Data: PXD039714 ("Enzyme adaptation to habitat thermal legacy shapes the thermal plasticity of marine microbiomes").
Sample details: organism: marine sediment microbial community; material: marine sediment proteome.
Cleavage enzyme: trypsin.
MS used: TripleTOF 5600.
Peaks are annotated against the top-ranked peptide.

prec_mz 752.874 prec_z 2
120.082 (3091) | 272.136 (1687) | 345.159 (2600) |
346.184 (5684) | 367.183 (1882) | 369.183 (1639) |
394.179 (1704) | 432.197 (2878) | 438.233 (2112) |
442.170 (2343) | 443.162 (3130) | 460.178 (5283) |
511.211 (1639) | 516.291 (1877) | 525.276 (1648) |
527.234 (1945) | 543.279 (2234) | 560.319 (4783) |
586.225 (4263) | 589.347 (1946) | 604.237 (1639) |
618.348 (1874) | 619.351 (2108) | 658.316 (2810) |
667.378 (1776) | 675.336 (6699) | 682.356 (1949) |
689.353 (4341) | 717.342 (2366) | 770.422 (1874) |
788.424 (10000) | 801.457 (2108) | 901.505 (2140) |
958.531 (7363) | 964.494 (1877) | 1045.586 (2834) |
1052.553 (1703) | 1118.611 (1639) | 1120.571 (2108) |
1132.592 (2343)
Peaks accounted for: {"346.18": "y3", "560.32": "y5", "675.34": "y6", "788.42": "y7", "901.51": "y8", "958.53": "y9", "1132.59": "y11", "460.18": "b4", "604.24": "b6", "272.14": "y2-17", "543.28": "y5-17", "658.32": "y6-17", "770.42": "y7-18", "442.17": "b4-18", "443.16": "b4-17", "586.23": "b6-18", "345.16": "a3", "120.08": "imm(F)"}
Best match: (-17.03)-QNFSSGIIDTIGNR
P(correct): 0.99
Competing matches: -
Chemical formula: C64H101N19O23 | Calculated mass: 1503.7318 Da | Share of listed intensity explained: 60% | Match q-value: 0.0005 | Observed mass: 1503.733 Da | Stretches of unproven order: Q1-F3, T10-I11, G12-R14